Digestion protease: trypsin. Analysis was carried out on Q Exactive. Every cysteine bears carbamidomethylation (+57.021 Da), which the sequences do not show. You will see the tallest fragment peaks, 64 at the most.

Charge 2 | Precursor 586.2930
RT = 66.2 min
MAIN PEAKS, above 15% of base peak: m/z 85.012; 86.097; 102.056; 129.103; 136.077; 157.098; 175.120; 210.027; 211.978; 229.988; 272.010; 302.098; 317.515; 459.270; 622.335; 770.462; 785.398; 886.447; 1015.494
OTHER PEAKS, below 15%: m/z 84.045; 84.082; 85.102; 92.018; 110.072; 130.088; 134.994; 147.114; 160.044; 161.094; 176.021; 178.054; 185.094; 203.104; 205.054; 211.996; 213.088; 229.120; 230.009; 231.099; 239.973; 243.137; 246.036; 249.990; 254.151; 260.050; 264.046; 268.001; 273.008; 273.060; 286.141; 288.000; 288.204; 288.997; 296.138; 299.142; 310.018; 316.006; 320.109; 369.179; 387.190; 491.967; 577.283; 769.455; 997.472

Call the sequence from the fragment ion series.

The precursor's neutral mass is 1170.571 Da, given m/z 586.2930 and charge 2+.

y fragments, read from the C-terminus, starting with one water and one proton (19.018):
y1 175.120: +156.102 = R
y2 288.204: +113.084 = L/I
y4 459.270: +171.066 = a gap, perhaps G + N
y5 622.335: +163.065 = Y
y6 785.398: +163.063 = Y
y7 886.447: +101.049 = T
y8 1015.494: +129.047 = E
Subtract the last y ion from the whole peptide (MH+): 156.08 = a gap, perhaps R, or G + V

b ladder, read from the N-terminal end, beginning with a proton (1.007):
b? 157.098: +156.091 = a gap, perhaps R, or G + V
b? 286.141: +129.043 = E
b? 387.190: +101.049 = T
b? 997.472: +610.282 = a gap of unknown composition
Beyond the last b ion, up to the whole peptide (MH+, less water): 156.10 = R

Combined: <gap 156.091>ETYY<gap 171.066>LR. These steps give only the mass of each gap. Each L may be isoleucine.

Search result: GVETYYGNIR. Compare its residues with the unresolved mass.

The gap of 156.091 is GV, calculated 156.090.
The gap of 171.066 is GN, calculated 171.064.
The peptide's calculated mass is 1170.567 Da.

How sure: 99%
Marked peaks: 175.120 y1, 288.204 y2, 459.270 y4, 622.335 y5, 785.398 y6, 886.447 y7, 1015.494 y8, 157.098 b2, 286.141 b3, 387.190 b4, 997.472 b9, 369.179 b4-H2O, 129.103 a2, 203.104 internal ET-CO, 213.088 internal ET-H2O, 229.120 internal VE, 231.099 internal ET, 84.045 imm E-H2O, 86.097 imm L/I, 102.056 imm E, 136.077 imm Y